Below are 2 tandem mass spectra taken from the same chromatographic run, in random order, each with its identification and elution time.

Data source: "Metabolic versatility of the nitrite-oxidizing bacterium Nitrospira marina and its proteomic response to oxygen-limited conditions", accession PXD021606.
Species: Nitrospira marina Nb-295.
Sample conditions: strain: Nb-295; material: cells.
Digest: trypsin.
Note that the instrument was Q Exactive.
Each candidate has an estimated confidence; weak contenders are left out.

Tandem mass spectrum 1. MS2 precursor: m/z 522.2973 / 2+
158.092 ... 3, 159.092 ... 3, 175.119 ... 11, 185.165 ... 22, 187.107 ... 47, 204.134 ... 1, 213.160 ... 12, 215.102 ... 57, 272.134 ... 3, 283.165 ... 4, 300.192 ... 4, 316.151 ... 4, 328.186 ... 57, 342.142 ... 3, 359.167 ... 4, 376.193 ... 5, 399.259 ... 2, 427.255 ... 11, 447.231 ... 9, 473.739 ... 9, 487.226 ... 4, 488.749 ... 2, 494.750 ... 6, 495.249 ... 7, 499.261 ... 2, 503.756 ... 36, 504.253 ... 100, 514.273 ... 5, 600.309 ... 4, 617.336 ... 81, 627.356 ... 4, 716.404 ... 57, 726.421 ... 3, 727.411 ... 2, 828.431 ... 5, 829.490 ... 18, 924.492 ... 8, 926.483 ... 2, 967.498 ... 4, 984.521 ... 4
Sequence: N[Deamidated]VIVIGASNR (98%)
Ions assigned: 175.119 is y1 | 376.193 is y3 | 447.231 is y4 | 504.253 is y5 | 617.336 is y6 | 716.404 is y7 | 829.490 is y8 | 215.102 is b2 | 328.186 is b3 | 427.255 is b4 | 158.092 is y1-NH3 | 272.134 is y2-NH3 | 359.167 is y3-NH3 | 487.226 is y5-NH3 | 600.309 is y6-NH3 | 187.107 is a2 | 300.192 is a3 | 399.259 is a4 | 185.165 is internal VI-CO | 213.160 is internal VI
tR = 52.2 min

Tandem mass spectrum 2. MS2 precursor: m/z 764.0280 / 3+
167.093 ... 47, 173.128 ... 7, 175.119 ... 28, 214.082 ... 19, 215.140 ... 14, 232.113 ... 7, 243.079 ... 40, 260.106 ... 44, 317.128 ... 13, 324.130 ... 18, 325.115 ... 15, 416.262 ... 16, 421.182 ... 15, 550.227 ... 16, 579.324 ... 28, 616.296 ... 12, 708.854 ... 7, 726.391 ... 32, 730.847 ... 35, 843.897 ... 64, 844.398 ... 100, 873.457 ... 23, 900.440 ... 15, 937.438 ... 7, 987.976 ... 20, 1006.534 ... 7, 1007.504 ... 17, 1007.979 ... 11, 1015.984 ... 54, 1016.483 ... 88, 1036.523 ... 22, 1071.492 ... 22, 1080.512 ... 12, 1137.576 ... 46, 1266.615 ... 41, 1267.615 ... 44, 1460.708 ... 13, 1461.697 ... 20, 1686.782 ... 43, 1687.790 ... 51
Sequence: MQGSSLPEH[Carbamidomethyl]ETYFFYLQR (90%)
Ions assigned: 175.119 is y1 | 416.262 is y3 | 579.324 is y4 | 726.391 is y5 | 873.457 is y6 | 1036.523 is y7 | 1137.576 is y8 | 1266.615 is y9 | 1460.708 is y10 | 730.847 is y10++ | 1686.782 is y12 | 843.897 is y12++ | 900.440 is y13++ | 1015.984 is y16++ | 260.106 is b2 | 317.128 is b3 | 1071.492 is y17-NH3++ | 243.079 is b2-NH3 | 232.113 is a2 | 324.130 is internal EH[Carbamidomethyl] | 421.182 is internal PEH[Carbamidomethyl] | 550.227 is internal PEH[Carbamidomethyl]E | 844.398 is y12++ M+1 | 1016.483 is y16++ M+1 | 1267.615 is y9 M+1 | 1687.790 is y12 M+1
tR = 90.4 min